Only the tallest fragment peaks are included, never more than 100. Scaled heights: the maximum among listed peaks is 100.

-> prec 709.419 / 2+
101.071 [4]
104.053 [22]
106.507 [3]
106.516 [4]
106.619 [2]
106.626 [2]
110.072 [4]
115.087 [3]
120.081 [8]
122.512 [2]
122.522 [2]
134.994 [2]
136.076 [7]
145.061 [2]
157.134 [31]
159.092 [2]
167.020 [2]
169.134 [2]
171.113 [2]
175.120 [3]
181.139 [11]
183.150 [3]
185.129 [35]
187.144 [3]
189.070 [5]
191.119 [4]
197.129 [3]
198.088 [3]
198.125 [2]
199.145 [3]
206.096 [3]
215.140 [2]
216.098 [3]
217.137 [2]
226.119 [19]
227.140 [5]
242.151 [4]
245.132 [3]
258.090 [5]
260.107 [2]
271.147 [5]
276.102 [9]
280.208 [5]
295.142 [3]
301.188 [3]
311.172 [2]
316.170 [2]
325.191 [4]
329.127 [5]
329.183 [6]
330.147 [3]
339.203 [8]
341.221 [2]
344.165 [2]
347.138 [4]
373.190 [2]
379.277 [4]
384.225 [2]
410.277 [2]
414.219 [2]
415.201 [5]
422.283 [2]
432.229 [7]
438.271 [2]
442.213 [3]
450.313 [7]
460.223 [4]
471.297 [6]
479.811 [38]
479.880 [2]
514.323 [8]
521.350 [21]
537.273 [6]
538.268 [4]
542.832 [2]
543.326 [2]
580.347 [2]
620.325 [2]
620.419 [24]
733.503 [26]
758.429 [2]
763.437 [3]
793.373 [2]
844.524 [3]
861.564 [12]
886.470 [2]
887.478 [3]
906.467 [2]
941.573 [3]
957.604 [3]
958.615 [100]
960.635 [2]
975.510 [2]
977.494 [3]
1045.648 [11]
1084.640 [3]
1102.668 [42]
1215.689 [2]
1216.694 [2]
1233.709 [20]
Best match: ALMGSPQLVAAVVR[Label:13C(6)] 99%
Modified residues: a heavy SILAC label on R14
Formula: C56[13C]6H110N18O17S
Calculated monoisotopic mass: 1416.8218 Da
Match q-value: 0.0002
Organism: Homo sapiens
Measured neutral mass: 1416.823 Da
Order not shown by the fragments: A1-L2
Ion assignments: {"958.615": "y9", "1102.668": "y11", "479.811": "y9++", "185.129": "b2", "157.134": "a2", "733.503": "y7", "620.419": "y6", "104.053": "imm M", "521.350": "y5", "1233.709": "y12", "226.119": "internal PQ", "861.564": "y8", "1045.648": "y10", "181.139": "y1", "276.102": "internal MGS", "339.203": "internal PQL", "514.323": "y10-H2O++", "450.313": "y4", "432.229": "a5", "471.297": "y9-NH3++", "258.090": "internal MGS-H2O", "280.208": "y2", "189.070": "internal MG", "460.223": "b5", "379.277": "y3", "101.071": "imm Q", "242.151": "internal QL", "442.213": "b5-H2O", "245.132": "internal LM", "199.145": "internal VV", "542.832": "y11-H2O++", "171.113": "internal VA", "373.190": "b4", "438.271": "internal PQLV", "1216.694": "y12-H2O M+1", "1215.689": "y12-H2O", "217.137": "internal LM-CO", "198.125": "internal PQ-CO", "316.170": "b3", "543.326": "y11-NH3++", "145.061": "internal GS", "580.347": "internal PQLVAA", "341.221": "internal QLV"}

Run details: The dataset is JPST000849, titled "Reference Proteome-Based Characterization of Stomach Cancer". Material from Homo sapiens was analysed. Conditions of this sample: strain: SNU-1; material: cells; health: stomach cancer; fraction: fraction 7. The proteins underwent trypsin digestion. MS/MS on Q Exactive, fragmentation by HCD.